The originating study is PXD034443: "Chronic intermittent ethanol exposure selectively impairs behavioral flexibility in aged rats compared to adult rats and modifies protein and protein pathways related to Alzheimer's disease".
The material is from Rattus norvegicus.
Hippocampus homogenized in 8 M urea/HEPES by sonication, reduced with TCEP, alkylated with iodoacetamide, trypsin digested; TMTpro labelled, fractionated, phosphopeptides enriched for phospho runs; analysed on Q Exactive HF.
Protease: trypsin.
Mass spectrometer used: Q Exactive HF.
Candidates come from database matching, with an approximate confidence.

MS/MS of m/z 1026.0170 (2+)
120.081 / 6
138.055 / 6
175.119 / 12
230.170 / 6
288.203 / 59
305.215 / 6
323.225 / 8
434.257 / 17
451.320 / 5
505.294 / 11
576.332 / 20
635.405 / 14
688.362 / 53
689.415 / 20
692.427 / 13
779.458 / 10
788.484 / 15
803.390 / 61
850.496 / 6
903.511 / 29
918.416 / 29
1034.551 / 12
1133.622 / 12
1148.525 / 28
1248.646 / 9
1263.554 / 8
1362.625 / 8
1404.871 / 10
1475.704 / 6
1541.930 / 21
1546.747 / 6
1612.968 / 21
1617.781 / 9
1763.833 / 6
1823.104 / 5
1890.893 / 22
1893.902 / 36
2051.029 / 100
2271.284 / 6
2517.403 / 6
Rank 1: [TMTpro]-EAALVDMVN[Deamidated]DGVEDLR
ID confidence: almost certain
Modified residues: a TMTpro tag on the N-terminus and deamidation on N9; Molecular formula: C80[13C]7H144N20[15N]2O32S; Intensity explained: 73%; Cleavages seen: 12 of 15
Identified fragments: 175.119 [y1] | 288.203 [y2] | 305.215 [intact tag] | 434.257 [b1] | 505.294 [b2] | 576.332 [b3] | 688.362 [y6] | 689.415 [b4] | 788.484 [b5] | 803.390 [y7] | 903.511 [b6] | 918.416 [y8] | 1034.551 [b7] | 1133.622 [b8] | 1148.525 [y10] | 1248.646 [b9] | 1263.554 [y11] | 1362.625 [y12] | 1475.704 [y13] | 1546.747 [y14] | 1617.781 [y15] | 1763.833 [b14] | 2051.029 [prec]